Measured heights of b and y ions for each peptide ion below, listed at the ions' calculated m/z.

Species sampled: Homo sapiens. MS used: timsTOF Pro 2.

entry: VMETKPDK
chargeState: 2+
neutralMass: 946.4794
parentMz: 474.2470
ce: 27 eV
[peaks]
231.1162/25 <b2>
262.1397/20 <y2>
359.1925/47 <y3>
461.2065/21 <b4>
487.2875/12 <y4>
588.3351/100 <y5>
589.3014/14 <b5>
686.3542/10 <b6>
717.3777/70 <y6>
801.3811/8 <b7>
848.4182/86 <y7>

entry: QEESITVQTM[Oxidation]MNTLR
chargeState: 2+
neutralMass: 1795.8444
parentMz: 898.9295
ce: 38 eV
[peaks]
258.1085/84 <b2>
288.2030/62 <y2>
387.1510/60 <b3>
474.1831/100 <b4>
503.2936/78 <y4>
587.2672/67 <b5>
634.3341/54 <y5>
688.3148/61 <b6>
781.3695/79 <y6>
787.3832/84 <b7>
882.4172/62 <y7>
915.4418/13 <b8>
1010.4758/88 <y8>
1016.4895/30 <b9>
1109.5442/41 <y9>
1210.5918/63 <y10>
1323.6759/28 <y11>
1410.7080/65 <y12>
1539.7505/67 <y13>

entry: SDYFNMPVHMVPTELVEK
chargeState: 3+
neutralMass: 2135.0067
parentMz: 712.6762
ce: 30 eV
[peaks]
366.1296/75 <b3>
408.2291/69 <y7^2+>
513.1980/41 <b4>
591.8130/57 <y10^2+>
627.2409/21 <b5>
641.3472/47 <y11^2+>
661.2888/49 <b11^2+>
689.8736/100 <y12^2+>
709.8152/56 <b12^2+>
718.3981/75 <y6>
755.3939/89 <y13^2+>
758.2814/23 <b6>
760.3391/53 <b13^2+>
812.4153/64 <y14^2+>
815.4509/65 <y7>
885.9495/94 <y15^2+>
914.5193/20 <y8>
967.4811/96 <y16^2+>
1024.9946/61 <y17^2+>
1045.5598/47 <y9>
1182.6188/28 <y10>

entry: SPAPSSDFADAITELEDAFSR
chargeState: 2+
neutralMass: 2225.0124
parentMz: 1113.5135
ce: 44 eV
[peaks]
262.1510/92 <y2>
409.2194/100 <y3>
724.3260/76 <y6>
837.4101/55 <y7>
966.4527/94 <y8>
1046.4425/38 <b11>
1067.5004/13 <y9>
1159.5266/26 <b12>
1251.6216/59 <y11>

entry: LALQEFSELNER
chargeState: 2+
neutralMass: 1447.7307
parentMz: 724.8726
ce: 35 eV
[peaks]
298.2125/12 <b3>
304.1616/37 <y2>
418.2045/28 <y3>
426.2711/29 <b4>
531.2885/40 <y4>
555.3137/48 <b5>
660.3311/43 <y5>
702.3821/23 <b6>
747.3632/56 <y6>
789.4141/33 <b7>
894.4316/78 <y7>
918.4567/21 <b8>
1023.4742/100 <y8>
1151.5327/25 <y9>
1264.6168/30 <y10>
1335.6539/25 <y11>